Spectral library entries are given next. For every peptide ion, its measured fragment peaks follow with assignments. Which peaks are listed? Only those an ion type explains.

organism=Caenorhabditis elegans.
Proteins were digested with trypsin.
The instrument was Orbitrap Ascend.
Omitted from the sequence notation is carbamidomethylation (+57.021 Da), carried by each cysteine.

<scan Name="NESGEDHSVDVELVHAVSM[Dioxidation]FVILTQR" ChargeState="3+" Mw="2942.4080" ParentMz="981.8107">
<masses>1510.670 1433.759 1411.599 1298.518 1296.702 1270.611 1225.664 1169.466 1126.593 1039.560 952.934 944.419 943.930 909.415 876.536 859.883 824.367 769.276 729.460 717.380 706.307 630.394 517.309 404.225 110.071</masses>
<heights>72 40 31 34 97 19 79 19 100 22 22 21 22 67 43 82 62 25 34 64 22 83 66 60 49</heights>
<annotation>"b14" "y12" "b13" "b12" "y11" "b23^2" "y10" "b11" "y9" "y8" "b18^2" "b18-NH3^2" "b18-H2O^2" "b17^2" "y7" "b16^2" "b15^2" "b7" "y6" "y12^2" "b13^2" "y5" "y4" "y3" "imm. H"</annotation>
</scan>
Probability: 0.90

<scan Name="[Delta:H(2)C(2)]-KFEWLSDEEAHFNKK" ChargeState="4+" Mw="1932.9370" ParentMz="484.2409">
<masses>873.455 744.415 730.391 673.376 659.327 617.307 602.783 593.777 589.313 559.266 536.319 501.754 492.748 479.991 479.739 431.229 402.191 389.251 203.066 159.092 155.118 147.113 130.086 129.102 127.123 120.081</masses>
<heights>3 7 7 6 6 31 100 8 6 24 6 14 8 6 6 6 5 3 8 10 3 8 3 10 3 6</heights>
<annotation>"y7" "y6" "b5" "y5" "y11^2" "b4" "y10^2" "y10-H2O^2" "a4" "y9^2" "y4" "y8^2" "y8-H2O^2" "precursor-H2O^4+i" "precursor-H2O^4" "b3" "y10^3" "y3" "internal-SD" "imm. W" "b1" "y1" "y1-NH3" "y1-H2O" "a1" "imm. F"</annotation>
</scan>
Probability: 0.90